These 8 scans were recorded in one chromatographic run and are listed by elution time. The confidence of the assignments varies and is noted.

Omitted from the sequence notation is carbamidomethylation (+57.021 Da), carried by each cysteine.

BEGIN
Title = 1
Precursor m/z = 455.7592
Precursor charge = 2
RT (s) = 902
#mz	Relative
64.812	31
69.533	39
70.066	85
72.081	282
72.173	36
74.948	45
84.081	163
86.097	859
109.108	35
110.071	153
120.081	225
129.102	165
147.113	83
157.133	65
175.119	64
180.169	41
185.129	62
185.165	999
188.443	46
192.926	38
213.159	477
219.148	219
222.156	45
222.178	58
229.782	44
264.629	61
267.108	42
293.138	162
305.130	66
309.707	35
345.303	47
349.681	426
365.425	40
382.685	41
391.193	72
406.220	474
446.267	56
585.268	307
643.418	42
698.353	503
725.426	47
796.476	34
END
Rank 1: no peptide assigned
Neutral mass: 909.504 Da

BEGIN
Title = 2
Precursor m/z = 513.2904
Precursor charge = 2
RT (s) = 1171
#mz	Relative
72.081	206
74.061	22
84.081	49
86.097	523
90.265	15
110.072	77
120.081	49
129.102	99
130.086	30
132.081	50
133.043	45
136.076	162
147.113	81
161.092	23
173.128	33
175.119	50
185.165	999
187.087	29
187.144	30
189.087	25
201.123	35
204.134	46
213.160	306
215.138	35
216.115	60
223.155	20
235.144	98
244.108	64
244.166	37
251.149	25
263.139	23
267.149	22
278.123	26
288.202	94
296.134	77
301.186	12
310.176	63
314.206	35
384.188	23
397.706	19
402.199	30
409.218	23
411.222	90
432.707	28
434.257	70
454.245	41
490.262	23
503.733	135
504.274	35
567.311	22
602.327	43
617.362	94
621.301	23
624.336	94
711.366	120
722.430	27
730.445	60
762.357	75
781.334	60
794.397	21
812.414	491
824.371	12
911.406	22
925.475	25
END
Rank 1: VITSGGVTYK isolated at M+1 (prob. 0.90)
Elemental formula: C46H77N11O15
Neutral mass: 1024.566 Da (M+1 peak)
Order not fixed by the main ion series: V1-I2, G6-V7
Assigned peaks:
y1+ +K: 147.113
y2+ +Y: 310.176
y3+ +T: 411.222
y5+ +GV: 567.311
y6+ +G: 624.336
y7+ +S: 711.366
y8+ +T: 812.414
b2+ +VI: 213.160
b3+ +T: 314.206
y1-H2O+: 129.102
y1-NH3+: 130.086
y8-H2O+: 794.397
y8-H2O++: 397.706
y9-H2O++: 454.245
a2+: 185.165
precursor-NH3++: 504.274
internal TS-CO: 161.092
internal VT-CO: 173.128
internal IT-CO: 187.144
internal TS: 189.087
internal VT: 201.123
internal IT: 215.138
imm. V: 72.081
imm. T: 74.061
imm. K-NH3: 84.081
imm. L/I: 86.097
imm. Y: 136.076

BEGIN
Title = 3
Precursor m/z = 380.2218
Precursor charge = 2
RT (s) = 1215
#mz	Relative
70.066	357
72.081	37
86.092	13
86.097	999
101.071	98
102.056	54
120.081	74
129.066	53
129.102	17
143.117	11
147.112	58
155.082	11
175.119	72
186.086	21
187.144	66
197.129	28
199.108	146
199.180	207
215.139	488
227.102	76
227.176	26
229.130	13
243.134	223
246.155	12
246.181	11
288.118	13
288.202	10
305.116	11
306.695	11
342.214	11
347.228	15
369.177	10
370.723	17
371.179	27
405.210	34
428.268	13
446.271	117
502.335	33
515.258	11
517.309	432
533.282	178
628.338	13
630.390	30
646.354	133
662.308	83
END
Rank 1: LEGATLR (prob. 0.50); or EIATGLR (prob. 0.05); or ELATGLR (prob. 0.05)
Neutral mass: 758.429 Da
Assigned peaks (first sequence):
y1+ +R: 175.119
y2+ +L: 288.202
y5+ +GAT: 517.309
y6+ +E: 646.354
b2+ +LE: 243.134
y6-H2O+: 628.338
a2+: 215.139
internal GA-CO: 101.071
internal GA: 129.066
imm. L/I: 86.097
imm. E: 102.056

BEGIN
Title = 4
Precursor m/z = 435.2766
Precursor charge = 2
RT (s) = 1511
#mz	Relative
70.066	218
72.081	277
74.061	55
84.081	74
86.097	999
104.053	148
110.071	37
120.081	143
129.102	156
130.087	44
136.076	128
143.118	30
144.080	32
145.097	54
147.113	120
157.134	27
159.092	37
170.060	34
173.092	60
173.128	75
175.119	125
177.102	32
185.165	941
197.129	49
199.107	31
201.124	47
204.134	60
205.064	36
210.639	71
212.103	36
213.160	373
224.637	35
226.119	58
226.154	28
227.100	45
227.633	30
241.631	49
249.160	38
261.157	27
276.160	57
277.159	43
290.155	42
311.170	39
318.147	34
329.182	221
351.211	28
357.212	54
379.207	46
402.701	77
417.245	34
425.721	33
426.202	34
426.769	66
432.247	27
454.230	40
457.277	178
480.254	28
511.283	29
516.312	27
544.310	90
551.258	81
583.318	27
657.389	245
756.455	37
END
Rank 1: IVLSPNVK (prob. 0.85)
Elemental formula: C40H72N10O11
Precursor mass error: +0.5 ppm
Neutral mass: 868.539 Da
Order not fixed by the main ion series: P5-V7
Assigned peaks:
y1+ +K: 147.113
y4+ +PNV: 457.277
y5+ +S: 544.310
y6+ +L: 657.389
y7+ +V: 756.455
b2+ +IV: 213.160
y1-H2O+: 129.102
y1-NH3+: 130.087
a2+: 185.165
internal LS-CO: 173.128
internal LS: 201.124
internal PN: 212.103
internal PNV: 311.170
imm. P: 70.066
imm. V: 72.081
imm. K-NH3: 84.081
imm. L/I: 86.097

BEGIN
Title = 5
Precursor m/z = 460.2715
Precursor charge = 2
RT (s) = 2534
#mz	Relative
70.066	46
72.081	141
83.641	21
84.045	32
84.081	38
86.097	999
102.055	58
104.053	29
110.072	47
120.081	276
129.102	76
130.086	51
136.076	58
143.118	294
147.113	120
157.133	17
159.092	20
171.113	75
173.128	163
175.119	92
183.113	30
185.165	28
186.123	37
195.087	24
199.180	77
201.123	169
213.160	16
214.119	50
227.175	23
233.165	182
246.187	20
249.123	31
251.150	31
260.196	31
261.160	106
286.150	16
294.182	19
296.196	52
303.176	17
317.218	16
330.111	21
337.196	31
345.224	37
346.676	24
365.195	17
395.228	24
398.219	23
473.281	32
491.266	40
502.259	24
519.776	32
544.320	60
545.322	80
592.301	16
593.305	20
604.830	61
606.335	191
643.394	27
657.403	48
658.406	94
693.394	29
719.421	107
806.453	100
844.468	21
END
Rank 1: LSLFNAVR (prob. 0.80)
Neutral mass: 918.528 Da
Assigned peaks:
y1+ +R: 175.119
y3+ +AV: 345.224
y5+ +FN: 606.335
y6+ +L: 719.421
y7+ +S: 806.453
b2+ +LS: 201.123
b2-H2O+: 183.113
b3-H2O+: 296.196
a2+: 173.128
internal AV-CO: 143.118
internal AV: 171.113
internal LF-CO: 233.165
internal LF: 261.160
imm. V: 72.081
imm. L/I: 86.097
imm. F: 120.081

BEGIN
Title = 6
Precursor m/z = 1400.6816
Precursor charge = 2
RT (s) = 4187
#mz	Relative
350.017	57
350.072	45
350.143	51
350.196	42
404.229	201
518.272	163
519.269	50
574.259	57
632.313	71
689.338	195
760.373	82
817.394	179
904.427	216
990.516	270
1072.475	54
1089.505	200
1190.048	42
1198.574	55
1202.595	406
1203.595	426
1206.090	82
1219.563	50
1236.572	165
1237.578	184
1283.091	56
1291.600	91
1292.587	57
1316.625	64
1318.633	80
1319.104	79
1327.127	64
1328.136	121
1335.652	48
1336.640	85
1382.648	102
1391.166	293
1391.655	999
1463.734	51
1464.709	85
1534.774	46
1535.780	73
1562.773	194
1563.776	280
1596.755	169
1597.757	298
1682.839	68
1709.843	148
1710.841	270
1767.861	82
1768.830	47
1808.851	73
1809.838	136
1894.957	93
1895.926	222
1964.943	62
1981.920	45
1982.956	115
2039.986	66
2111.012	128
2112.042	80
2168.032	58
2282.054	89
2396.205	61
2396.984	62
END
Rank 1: no reliable match
Neutral mass: 2799.349 Da

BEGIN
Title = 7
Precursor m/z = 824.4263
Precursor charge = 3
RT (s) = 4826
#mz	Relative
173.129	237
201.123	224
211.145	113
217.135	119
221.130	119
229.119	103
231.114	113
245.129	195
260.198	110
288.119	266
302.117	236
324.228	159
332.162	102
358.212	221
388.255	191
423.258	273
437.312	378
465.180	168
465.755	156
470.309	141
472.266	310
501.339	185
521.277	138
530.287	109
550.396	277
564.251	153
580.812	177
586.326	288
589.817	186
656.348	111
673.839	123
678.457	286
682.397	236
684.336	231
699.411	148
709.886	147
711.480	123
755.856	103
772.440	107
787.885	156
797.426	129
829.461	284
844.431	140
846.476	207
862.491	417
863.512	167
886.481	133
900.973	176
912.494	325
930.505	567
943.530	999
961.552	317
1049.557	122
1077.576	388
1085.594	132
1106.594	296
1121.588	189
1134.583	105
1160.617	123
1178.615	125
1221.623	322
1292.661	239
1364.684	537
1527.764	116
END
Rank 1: none found
Neutral mass: 2470.257 Da

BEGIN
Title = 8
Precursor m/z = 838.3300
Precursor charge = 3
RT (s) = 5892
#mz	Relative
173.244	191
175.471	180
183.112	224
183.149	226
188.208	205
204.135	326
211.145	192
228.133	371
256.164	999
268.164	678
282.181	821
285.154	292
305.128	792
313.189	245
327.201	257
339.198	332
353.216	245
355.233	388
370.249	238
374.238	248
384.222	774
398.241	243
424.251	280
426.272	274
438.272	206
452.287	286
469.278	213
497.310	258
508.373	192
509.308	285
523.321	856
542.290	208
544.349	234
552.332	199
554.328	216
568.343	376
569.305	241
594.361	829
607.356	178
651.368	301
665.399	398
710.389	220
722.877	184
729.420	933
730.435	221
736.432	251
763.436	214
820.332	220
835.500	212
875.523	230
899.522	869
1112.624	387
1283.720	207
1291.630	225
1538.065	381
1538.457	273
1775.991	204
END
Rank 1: not identified
Neutral mass: 2511.968 Da

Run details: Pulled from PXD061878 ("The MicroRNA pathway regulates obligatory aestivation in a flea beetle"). In terms of species, the sample is from Psylliodes chrysocephalus. The sample: material: whole body, adult females (pool of 4). Proteins were cut into peptides with trypsin. MS instrument: Q Exactive | fragmentation: HCD.